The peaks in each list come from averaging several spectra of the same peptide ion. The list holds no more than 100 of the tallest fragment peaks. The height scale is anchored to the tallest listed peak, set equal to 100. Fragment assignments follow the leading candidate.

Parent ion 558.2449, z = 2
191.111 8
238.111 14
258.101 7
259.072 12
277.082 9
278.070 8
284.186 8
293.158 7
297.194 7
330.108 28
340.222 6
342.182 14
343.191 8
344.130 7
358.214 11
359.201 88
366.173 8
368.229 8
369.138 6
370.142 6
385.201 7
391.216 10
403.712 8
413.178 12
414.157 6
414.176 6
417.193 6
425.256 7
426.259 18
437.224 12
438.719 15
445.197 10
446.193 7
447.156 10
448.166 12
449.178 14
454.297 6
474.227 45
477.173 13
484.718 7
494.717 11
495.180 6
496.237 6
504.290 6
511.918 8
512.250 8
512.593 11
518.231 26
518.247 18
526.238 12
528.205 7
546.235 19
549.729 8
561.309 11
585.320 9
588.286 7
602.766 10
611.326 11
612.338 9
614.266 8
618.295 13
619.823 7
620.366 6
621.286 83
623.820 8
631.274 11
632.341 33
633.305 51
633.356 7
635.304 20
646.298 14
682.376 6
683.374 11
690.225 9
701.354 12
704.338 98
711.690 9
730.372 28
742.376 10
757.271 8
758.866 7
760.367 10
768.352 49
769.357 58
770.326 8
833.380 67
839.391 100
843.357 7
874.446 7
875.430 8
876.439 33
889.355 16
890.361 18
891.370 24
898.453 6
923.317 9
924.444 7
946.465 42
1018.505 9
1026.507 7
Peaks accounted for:
839.391	y7
359.201	y3
621.286	y5
768.352	y6
474.227	y4
330.108	b3-H2O
477.173	b4-H2O
259.072	b2-H2O
526.238	parent-CH4SO++
277.082	b2
366.173	internal-AFF
757.271	b6
549.729	parent-NH3++
484.718	y8-H2O++
495.180	b4
Match: EM[+15.9949]AFFDPSR, probability 0.99
PTMs: oxidation on M2
Molecular formula: C49H70N12O16S
Monoisotopic mass: 1114.4753 Da

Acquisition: Taxon: Zea mays. Which fragmentation method? CID.